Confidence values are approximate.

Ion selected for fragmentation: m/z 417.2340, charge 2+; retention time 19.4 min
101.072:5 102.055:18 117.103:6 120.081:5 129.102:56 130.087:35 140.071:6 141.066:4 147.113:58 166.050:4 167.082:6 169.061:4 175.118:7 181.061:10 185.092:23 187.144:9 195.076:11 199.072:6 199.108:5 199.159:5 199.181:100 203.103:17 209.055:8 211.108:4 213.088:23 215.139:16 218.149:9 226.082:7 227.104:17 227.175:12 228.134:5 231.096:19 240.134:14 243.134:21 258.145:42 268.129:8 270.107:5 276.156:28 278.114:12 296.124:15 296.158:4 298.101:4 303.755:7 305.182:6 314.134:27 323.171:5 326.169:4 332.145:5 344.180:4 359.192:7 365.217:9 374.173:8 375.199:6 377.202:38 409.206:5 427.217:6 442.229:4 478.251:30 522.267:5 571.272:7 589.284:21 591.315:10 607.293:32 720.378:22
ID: LLETTEK
Confidence in the match: 0.99
Matched intensity: 70%; Residues whose order the peaks leave open: none
Peak annotations: 147.113 y1+, 276.156 y2+, 377.202 y3+, 478.251 y4+, 607.293 y5+, 720.378 y6+, 227.175 b2+, 129.102 y1-H2O+, 130.087 y1-NH3+, 258.145 y2-H2O+, 359.192 y3-H2O+, 589.284 y5-H2O+, 199.181 a2+, 185.092 internal-TT-H2O, 203.103 internal-TT, 213.088 internal-ET-H2O, 215.139 internal-LE-CO, 231.096 internal-ET, 243.134 internal-LE, 314.134 internal-ETT-H2O, 326.169 internal-LET-H2O, 332.145 internal-ETT, 344.180 internal-LET, 102.055 immonium E

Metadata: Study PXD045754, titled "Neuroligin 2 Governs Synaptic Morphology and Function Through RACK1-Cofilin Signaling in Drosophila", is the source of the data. Sample source (organism): Drosophila melanogaster. Recorded for this sample: extract: affinity pull-down. Protease used: trypsin. The fragmentation method was HCD, and the measurements were made on Q Exactive.